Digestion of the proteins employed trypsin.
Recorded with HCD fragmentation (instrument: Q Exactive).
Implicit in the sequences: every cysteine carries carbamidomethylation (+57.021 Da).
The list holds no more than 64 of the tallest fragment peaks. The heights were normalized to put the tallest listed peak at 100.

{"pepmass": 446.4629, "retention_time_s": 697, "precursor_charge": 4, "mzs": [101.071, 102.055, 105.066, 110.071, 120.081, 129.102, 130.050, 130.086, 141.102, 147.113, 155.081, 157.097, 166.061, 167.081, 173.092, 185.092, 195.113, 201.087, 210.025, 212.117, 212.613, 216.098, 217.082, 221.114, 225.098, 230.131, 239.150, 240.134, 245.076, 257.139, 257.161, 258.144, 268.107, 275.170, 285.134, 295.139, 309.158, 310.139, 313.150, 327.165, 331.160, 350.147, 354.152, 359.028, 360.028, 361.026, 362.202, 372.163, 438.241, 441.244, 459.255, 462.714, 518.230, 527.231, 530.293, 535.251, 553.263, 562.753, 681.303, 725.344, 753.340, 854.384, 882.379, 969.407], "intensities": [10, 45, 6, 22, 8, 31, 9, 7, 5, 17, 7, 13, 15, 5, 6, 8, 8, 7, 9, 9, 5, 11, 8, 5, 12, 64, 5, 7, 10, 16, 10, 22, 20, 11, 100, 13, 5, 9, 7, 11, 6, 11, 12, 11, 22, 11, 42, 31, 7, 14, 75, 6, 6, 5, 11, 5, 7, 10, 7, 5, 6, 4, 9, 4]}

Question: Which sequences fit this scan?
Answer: FHSPPDKDEAEAPSQK [0.99]

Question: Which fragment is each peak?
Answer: 101.071: immonium Q, 102.055: immonium E, 110.071: immonium H, 120.081: immonium F, 129.102: y1-H2O, 130.086: y1-NH3, 147.113: y1, 157.097: internal SP-CO, 167.081: internal SP-H2O, 173.092: y3-NH3^2, 185.092: internal SP, 195.113: internal PP, 201.087: internal EA, 216.098: internal SQ, 217.082: internal DE-CO, 225.098: internal HS, 230.131: y4^2, 245.076: internal DE, 257.139: a2, 257.161: y2-H2O, 258.144: y2-NH3, 275.170: y2, 285.134: b2, 295.139: internal PSQ-H2O, 310.139: internal PPD, 313.150: internal PSQ, 354.152: b3-H2O, 362.202: y3, 372.163: b3, 441.244: y4-H2O, 459.255: y4, 462.714: b8^2, 518.230: b9-H2O^2, 527.231: b9^2, 530.293: y5, 553.263: internal PPDKD, 562.753: b10^2, 681.303: b6

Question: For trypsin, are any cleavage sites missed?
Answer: Count: 1. Location: after K7.

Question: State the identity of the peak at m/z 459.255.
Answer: That's y4 at m/z 459.255, in other words the last 4 residues (PSQK), charge 1+.

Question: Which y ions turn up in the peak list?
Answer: y1, y2, y3, y4 and y5.

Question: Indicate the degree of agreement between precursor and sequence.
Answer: From the calculated m/z, 446.4628, an error of +0.3 ppm follows.